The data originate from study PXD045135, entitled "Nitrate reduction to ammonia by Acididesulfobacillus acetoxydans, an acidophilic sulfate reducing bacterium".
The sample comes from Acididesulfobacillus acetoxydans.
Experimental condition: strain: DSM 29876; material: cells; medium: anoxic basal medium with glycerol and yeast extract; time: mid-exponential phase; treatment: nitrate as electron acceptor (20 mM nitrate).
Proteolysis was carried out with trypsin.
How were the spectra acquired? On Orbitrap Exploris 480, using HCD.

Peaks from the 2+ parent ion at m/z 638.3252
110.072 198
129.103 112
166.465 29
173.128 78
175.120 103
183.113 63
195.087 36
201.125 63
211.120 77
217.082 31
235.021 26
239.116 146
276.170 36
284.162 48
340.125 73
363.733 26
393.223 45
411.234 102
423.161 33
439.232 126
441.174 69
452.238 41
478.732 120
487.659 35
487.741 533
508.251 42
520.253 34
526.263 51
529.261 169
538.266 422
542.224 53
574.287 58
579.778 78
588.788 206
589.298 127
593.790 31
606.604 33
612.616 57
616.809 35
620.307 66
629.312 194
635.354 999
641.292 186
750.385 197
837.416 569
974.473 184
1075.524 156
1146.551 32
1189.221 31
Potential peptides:
* VTTHSDPVYTR	99%
Modified residues: none
Precursor mass error: +8.1 ppm
From protein: Alanine dehydrogenase (DEACI_2540, A0A8S0WGR0)
Species: Acididesulfobacillus acetoxydans
Residues whose order the peaks leave open: P7-V8
Explained peaks: y(1) (175.12); y(2) (276.17); y(5) (635.35); y(6) (750.39); y(8) (974.47); y(8)^2 (487.74); y(9) (1075.52); y(9)^2 (538.27); y(10)^2 (588.79); b(2) (201.13); b(4) (439.23); b(5) (526.26); b(6) (641.29); b(8) (837.42); y(8)-18^2 (478.73); y(9)-18^2 (529.26); y(10)-18^2 (579.78); b(2)-18 (183.11); b(3)-18 (284.16); b(5)-18 (508.25); a(2) (173.13); a(4) (411.23); int TH-28 (211.12); int TH (239.12); int HSD (340.13); int THSD (441.17); immonium H (110.07)